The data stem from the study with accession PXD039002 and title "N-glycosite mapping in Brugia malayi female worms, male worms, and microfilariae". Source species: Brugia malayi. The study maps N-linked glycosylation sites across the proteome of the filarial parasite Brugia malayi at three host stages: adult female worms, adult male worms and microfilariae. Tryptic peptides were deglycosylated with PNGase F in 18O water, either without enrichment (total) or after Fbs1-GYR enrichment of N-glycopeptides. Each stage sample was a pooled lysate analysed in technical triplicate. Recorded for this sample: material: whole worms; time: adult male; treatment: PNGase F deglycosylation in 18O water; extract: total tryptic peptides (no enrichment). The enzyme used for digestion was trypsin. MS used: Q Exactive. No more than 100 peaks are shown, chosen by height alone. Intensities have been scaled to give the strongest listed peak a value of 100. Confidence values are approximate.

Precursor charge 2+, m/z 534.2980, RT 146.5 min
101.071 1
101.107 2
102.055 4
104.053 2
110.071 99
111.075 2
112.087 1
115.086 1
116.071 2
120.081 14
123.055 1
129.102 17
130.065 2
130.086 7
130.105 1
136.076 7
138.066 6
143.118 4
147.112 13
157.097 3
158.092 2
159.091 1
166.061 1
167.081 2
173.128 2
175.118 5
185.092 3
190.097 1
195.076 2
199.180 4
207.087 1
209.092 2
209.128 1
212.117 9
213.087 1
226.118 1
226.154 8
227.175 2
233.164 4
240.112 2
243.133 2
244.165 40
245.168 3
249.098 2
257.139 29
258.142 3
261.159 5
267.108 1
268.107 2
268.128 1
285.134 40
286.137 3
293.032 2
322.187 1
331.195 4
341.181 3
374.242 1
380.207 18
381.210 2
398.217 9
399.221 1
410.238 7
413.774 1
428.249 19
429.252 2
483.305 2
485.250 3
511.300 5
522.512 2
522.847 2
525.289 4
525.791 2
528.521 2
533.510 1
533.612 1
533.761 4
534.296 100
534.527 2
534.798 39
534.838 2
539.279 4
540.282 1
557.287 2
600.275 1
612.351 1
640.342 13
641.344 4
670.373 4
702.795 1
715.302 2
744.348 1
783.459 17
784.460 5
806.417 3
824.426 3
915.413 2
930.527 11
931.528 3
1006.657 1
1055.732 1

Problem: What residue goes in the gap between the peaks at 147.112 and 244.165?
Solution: The separation is 97.053, consistent with proline (P) at residue mass 97.053.

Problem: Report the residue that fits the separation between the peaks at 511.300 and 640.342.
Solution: For a gap of 129.042, the match is glutamate (E), with residue mass 129.043.

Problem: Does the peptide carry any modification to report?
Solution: Negative.

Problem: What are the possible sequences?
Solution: HFLIEPSPK, 0.99

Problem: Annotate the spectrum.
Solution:
  147.112 y1
  244.165 y2
  331.195 y3
  428.249 y4
  557.287 y5
  670.373 y6
  783.459 y7
  930.527 y8
  285.134 b2
  398.217 b3
  511.300 b4
  640.342 b5
  824.426 b7
  129.102 y1-H2O
  130.086 y1-NH3
  226.154 y2-H2O
  410.238 y4-H2O
  539.279 y5-H2O
  380.207 b3-H2O
  806.417 b7-H2O
  257.139 a2
  483.305 a4
  612.351 a5
  525.289 precursor-H2O++
  534.296 precursor++
  157.097 int. PS-CO
  167.081 int. PS-H2O
  185.092 int. PS
  199.180 int. LI-CO
  227.175 int. LI
  233.164 int. FL-CO
  243.133 int. IE
  261.159 int. FL
  374.242 int. FLI
  101.107 imm. K
  102.055 imm. E
  110.071 imm. H
  120.081 imm. F
  111.075 imm. H 13C
  130.105 y1-H2O 13C
  245.168 y2 13C
  258.142 a2 13C
  286.137 b2 13C
  381.210 b3-H2O 13C
  399.221 b3 13C
  429.252 y4 13C
  525.791 precursor-H2O++ 13C
  534.798 precursor++ 13C
  540.282 y5-H2O 13C
  641.344 b5 13C
  784.460 y7 13C
  931.528 y8 13C

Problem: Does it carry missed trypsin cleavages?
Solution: No missed sites.